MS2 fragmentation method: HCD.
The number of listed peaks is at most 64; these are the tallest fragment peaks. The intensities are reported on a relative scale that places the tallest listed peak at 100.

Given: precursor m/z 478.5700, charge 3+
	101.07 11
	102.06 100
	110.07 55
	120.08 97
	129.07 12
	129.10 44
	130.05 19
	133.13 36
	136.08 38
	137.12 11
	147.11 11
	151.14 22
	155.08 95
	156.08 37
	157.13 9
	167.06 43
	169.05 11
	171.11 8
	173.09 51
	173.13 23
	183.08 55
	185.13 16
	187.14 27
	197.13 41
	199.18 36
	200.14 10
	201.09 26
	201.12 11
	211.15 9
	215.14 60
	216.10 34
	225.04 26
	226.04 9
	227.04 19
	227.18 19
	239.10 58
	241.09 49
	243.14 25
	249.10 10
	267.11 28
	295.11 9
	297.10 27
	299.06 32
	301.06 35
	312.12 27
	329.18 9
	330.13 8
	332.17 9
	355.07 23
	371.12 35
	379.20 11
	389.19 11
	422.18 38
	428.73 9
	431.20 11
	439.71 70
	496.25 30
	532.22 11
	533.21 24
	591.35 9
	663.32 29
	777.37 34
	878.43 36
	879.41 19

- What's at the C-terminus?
  H, histidine.

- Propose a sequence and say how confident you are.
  {"EAELLTNLQHEH": "fairly confident, 90%"}

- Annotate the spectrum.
  - 101.07: imm. Q
- 102.06: a1
- 110.07: imm. H
- 156.08: y1
- 173.09: a2
- 183.08: b2-H2O
- 201.09: b2
- 267.11: y2-H2O
- 312.12: b3-H2O
- 329.18: int. LTN
- 330.13: b3
- 332.17: y5^2
- 389.19: y6^2
- 422.18: y3
- 431.20: y7-NH3^2
- 439.71: y7^2
- 496.25: y8^2
- 532.22: y4-H2O
- 533.21: y4-NH3
- 663.32: y5
- 777.37: y6
- 878.43: y7

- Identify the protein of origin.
  BDNF/NT-3 growth factors receptor (NTRK2, Q16620), residues 588 to 599; the same sequence is also encoded elsewhere (other genes: 1).

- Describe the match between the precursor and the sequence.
  From the calculated m/z, 478.5722, an error of -4.5 ppm follows.

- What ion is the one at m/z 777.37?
  m/z: 777.37 | Ion: y6 | Description: the last 6 residues (NLQHEH), charge 1+

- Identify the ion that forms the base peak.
  m/z 102.06 represents a1, namely the first residue (E), charge 1+, minus CO.